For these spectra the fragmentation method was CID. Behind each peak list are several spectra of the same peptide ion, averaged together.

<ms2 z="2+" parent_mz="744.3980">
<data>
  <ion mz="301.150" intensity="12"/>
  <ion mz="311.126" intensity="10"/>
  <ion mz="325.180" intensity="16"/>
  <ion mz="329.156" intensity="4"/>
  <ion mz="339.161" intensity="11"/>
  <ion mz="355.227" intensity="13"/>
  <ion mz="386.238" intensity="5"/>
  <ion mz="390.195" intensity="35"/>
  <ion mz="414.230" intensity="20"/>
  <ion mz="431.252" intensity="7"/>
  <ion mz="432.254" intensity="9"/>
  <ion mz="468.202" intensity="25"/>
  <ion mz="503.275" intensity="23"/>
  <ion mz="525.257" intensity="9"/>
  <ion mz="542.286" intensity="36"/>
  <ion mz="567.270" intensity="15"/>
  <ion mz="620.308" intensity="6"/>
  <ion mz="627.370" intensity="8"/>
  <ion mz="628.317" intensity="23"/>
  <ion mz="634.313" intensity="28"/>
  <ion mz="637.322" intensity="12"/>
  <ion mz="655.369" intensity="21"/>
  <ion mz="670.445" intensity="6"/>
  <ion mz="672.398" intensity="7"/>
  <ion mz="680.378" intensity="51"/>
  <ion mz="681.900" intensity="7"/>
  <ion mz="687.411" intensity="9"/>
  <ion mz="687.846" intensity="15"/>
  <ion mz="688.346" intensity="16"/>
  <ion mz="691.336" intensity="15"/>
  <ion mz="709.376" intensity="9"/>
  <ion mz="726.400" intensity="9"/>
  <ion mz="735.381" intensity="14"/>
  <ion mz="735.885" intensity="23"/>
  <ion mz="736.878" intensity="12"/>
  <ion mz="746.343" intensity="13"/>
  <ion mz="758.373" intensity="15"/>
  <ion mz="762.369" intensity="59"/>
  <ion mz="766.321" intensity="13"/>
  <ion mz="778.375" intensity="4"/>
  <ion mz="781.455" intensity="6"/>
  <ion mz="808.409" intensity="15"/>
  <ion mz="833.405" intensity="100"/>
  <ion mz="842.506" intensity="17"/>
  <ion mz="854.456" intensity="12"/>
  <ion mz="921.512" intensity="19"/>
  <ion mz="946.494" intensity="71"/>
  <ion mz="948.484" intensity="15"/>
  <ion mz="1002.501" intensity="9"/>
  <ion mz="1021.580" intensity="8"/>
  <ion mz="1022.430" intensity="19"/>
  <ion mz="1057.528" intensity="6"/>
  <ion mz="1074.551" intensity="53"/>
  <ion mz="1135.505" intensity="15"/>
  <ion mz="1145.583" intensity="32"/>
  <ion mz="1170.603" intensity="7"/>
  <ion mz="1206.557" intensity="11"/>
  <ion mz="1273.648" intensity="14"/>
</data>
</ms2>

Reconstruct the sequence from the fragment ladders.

From precursor m/z 744.3980 and charge 2+, the neutral mass comes to 1486.781 Da.

The y-ion series, read from the C-terminus, with a start of 19.018 (water plus a proton):
y(n) 390.195: +371.177 = a stretch of undetermined residues
y(n) 503.275: +113.080 = L/I
y(n) 634.313: +131.038 = M
y(n) 762.369: +128.056 = Q
y(n) 833.405: +71.036 = A
y(n) 946.494: +113.089 = L/I
y(n) 1074.551: +128.057 = Q
y(n) 1145.583: +71.032 = A
y(n) 1273.648: +128.065 = Q
MH+ exceeds the last y ion by 214.14, corresponding to a gap (could be L/I + T, in either order)

Beginning at a proton (1.007), read the b ions from the N-terminus:
b(n) 414.230: +413.223 = a stretch of undetermined residues
b(n) 542.286: +128.056 = Q
b(n) 655.369: +113.083 = L/I
b(n) 726.400: +71.031 = A
b(n) 854.456: +128.056 = Q

Sequence with mass gaps: [gap 214.14]QAQLAQML[gap 371.177]. Any L could be I.

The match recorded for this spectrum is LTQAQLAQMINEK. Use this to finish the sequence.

214.14 Da is LT, whose residues add up to 214.132.
371.177 Da is NEK, whose residues add up to 371.180.
Total: 1486.781 Da calculated, 1486.781 Da from the precursor.

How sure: firm, 99%
Peak labels: 301.15 (TQA internal); 325.18 (b3-H2O); 386.24 (a4); 390.20 (y3); 414.23 (b4); 503.28 (y4); 525.26 (b5-NH3); 542.29 (b5); 627.37 (a6); 628.32 (y11-H2O++); 634.31 (y5); 637.32 (y11++); 655.37 (b6); 687.85 (y12++); 688.35 (y12++ 13C); 709.38 (b7-NH3); 726.40 (b7); 735.38 (precursor-H2O++); 735.89 (precursor-H2O++ 13C); 762.37 (y6); 833.41 (y7); 854.46 (b8); 946.49 (y8); 1057.53 (y9-NH3); 1074.55 (y9); 1145.58 (y10); 1273.65 (y11)